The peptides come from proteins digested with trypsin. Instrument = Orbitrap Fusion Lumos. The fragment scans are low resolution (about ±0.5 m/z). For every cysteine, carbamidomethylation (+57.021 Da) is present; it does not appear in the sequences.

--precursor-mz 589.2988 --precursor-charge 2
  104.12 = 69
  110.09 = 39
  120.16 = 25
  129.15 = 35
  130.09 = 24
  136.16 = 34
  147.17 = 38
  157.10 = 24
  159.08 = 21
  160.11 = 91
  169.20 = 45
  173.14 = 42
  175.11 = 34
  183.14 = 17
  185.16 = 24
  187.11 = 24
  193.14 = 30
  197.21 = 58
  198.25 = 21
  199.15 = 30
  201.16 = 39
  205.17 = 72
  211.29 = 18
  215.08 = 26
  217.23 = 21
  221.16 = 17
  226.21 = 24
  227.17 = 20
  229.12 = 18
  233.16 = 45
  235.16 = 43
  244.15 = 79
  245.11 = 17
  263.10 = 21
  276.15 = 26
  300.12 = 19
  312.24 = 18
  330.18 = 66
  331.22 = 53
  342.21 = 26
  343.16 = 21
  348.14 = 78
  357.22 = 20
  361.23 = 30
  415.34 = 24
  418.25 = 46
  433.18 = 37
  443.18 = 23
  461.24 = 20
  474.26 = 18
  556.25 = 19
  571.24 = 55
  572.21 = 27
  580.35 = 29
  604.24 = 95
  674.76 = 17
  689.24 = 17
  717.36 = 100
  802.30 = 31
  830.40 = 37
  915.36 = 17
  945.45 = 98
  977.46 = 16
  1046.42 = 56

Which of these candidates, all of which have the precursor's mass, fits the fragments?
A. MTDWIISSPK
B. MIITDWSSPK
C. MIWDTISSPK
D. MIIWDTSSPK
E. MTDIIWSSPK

Chosen: E (MTDIIWSSPK).

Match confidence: 0.99
Ion assignments: y1-H2O (129.15), y1 (147.17), Imm-W (159.08), a2 (205.17), b2-H2O (215.08), y2-H2O (226.21), b2 (233.16), y2 (244.15), b3-H2O (330.18), y3 (331.22), b3 (348.14), y4 (418.25), a4 (433.18), b4-H2O (443.18), b4 (461.24), b5-H2O (556.25), precursor-H2O^2+ (580.35), y5 (604.24), y6 (717.36), y7 (830.40), y8 (945.45), y9 (1046.42)